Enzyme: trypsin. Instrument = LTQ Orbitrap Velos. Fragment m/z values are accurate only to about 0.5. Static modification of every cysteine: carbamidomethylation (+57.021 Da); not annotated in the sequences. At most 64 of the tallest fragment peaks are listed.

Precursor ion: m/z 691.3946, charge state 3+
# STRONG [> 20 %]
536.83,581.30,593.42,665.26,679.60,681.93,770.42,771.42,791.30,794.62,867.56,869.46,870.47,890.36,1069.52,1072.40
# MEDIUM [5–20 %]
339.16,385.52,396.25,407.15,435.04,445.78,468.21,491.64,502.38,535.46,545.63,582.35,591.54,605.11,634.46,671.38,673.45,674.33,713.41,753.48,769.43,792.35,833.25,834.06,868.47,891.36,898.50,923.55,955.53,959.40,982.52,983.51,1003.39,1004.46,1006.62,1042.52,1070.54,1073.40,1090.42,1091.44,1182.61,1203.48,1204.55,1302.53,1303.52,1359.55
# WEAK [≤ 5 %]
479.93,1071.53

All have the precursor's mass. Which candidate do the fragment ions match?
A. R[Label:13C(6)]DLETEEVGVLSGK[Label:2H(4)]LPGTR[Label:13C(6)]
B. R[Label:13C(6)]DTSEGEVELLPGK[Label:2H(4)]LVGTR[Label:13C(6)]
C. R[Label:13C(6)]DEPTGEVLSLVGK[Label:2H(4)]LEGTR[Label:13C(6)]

Selected: C, R[Label:13C(6)]DEPTGEVLSLVGK[Label:2H(4)]LEGTR[Label:13C(6)].

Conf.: firm, 99%
Explained peaks:
339.16 y3
468.21 y4
581.30 y5
713.41 y6
770.42 y7
869.46 y8
982.52 y9
491.64 y9 2+
1069.52 y10
535.46 y10 2+
1182.61 y11
898.50 y17 2+
955.53 y18 2+
407.15 b3
605.11 b5
791.30 b7
396.25 b7 2+
890.36 b8
445.78 b8 2+
1003.39 b9
502.38 b9 2+
1090.42 b10
545.63 b10 2+
1203.48 b11
1302.53 b12
1359.55 b13
867.56 b16 2+
536.83 b10-H2O 2+
671.38 b13-H2O 2+
582.35 y5 isotope
771.42 y7 isotope
792.35 b7 isotope
870.47 y8 isotope
891.36 b8 isotope
983.51 y9 isotope
1004.46 b9 isotope
1070.54 y10 isotope
1091.44 b10 isotope
1204.55 b11 isotope
1303.52 b12 isotope